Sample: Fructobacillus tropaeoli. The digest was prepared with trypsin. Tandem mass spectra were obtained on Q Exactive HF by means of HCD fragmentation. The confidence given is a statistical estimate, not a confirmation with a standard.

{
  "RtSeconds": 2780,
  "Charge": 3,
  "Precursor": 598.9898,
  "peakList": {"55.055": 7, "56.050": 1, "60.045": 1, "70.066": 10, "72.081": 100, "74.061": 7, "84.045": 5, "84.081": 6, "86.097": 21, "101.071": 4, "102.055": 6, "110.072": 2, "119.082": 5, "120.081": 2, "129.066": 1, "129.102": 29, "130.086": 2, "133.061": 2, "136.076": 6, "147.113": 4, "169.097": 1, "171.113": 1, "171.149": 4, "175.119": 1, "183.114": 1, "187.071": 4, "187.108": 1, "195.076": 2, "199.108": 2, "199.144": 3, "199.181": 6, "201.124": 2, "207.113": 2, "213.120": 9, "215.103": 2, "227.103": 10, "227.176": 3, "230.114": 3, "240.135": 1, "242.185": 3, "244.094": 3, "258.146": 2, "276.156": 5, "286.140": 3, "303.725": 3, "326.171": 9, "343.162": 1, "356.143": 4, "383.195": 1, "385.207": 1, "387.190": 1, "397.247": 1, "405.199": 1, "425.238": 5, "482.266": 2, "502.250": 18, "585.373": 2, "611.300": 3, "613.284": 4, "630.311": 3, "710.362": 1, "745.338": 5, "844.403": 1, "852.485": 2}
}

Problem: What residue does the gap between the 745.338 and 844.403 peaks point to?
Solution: Spacing 99.065 -> valine (V), residue mass 99.068.

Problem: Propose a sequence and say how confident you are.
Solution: IKPEVVGEVVDQPEEK - 0.99

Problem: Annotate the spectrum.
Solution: {"147.113": "y_1+", "74.061": "y_1++", "276.156": "y_2+", "405.199": "y_3+", "502.250": "y_4+", "630.311": "y_5+", "745.338": "y_6+", "844.403": "y_7+", "242.185": "b_2+", "852.485": "b_8+", "129.102": "y_1-H2O+", "130.086": "y_1-NH3+", "258.146": "y_2-H2O+", "387.190": "y_3-H2O+", "613.284": "y_5-NH3+", "171.149": "int(VV-CO)", "187.071": "int(GE)", "187.108": "int(VD-CO)", "199.108": "int(PE-CO)", "199.144": "int(VV)", "215.103": "int(VD)", "227.103": "int(PE)", "244.094": "int(DQ)", "286.140": "int(VGE)", "326.171": "int(PEV)", "343.162": "int(VDQ)", "356.143": "int(PEE)", "385.207": "int(EVVG)", "425.238": "int(PEVV)", "482.266": "int(PEVVG)", "70.066": "imm(P)", "72.081": "imm(V)", "84.045": "imm(E-H2O)", "84.081": "imm(K-NH3)", "86.097": "imm(L/I)", "101.071": "imm(Q)", "102.055": "imm(E)"}

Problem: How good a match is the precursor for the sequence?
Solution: The m/z calculates to 598.9876, so the error is +3.6 ppm.

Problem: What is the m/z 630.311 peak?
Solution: The ion at m/z 630.311 is y_5+, corresponding to the last 5 residues (QPEEK), charge 1+.

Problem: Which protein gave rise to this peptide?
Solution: DNA-directed RNA polymerase subunit beta' (rpoC, A0A3F3H2A3), residues 1186 to 1201.